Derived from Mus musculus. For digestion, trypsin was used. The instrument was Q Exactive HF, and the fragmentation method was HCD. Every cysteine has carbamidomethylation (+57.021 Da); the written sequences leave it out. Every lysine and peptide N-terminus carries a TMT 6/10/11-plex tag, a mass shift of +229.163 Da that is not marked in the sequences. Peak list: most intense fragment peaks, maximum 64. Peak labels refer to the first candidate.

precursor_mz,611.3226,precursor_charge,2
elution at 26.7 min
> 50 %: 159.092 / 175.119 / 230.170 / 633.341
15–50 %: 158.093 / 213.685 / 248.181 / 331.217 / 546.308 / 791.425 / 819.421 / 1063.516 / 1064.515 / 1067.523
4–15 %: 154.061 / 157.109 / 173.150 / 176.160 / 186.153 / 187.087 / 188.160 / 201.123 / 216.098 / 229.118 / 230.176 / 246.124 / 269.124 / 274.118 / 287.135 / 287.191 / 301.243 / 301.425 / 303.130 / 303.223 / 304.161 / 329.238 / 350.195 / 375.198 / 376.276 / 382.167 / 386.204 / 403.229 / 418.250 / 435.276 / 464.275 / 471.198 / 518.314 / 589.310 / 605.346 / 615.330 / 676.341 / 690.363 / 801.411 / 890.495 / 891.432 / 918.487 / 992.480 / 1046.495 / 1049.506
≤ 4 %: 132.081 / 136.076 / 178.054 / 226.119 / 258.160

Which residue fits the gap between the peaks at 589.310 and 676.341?
Observed difference: 87.031. Matching residue: serine (S). Residue mass: 87.032.

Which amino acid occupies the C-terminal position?
That is arginine (R).

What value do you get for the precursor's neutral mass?
Evaluating 2 × (m/z − 1.00728) gives 1220.631 Da.

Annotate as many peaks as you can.
y(1) +R: 175.119
y(2) +E: 304.161
y(3) +V: 403.229
y(4) +W: 589.310
y(5) +S: 676.341
y(7) +SQ: 891.432
b(1) +T: 331.217
b(2) +S: 418.250
b(3) +Q: 546.308
b(4) +S: 633.341
b(5) +W: 819.421
b(6) +V: 918.487
y(1)-18: 157.109
y(1)-17: 158.093
y(2)-17: 287.135
y(3)-17: 386.204
b(4)-18: 615.330
b(5)-18: 801.411
a(1): 303.223
a(3): 518.314
a(4): 605.346
a(5): 791.425
a(6): 890.495
VE-28 internal: 201.123
SQ internal: 216.098
VE internal: 229.118
SW-28 internal: 246.124
SW internal: 274.118
SQS internal: 303.130
immonium W: 159.092
intact tag: 230.170

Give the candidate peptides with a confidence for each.
TSQSWVER
Probability correct: 0.90

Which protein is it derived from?
Ran-binding protein 3 (Ranbp3, Q9CT10), residues 338 to 345.

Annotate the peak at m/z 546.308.
The signal at m/z 546.308 is annotated b(3): the first 3 residues (TSQ), charge 1+.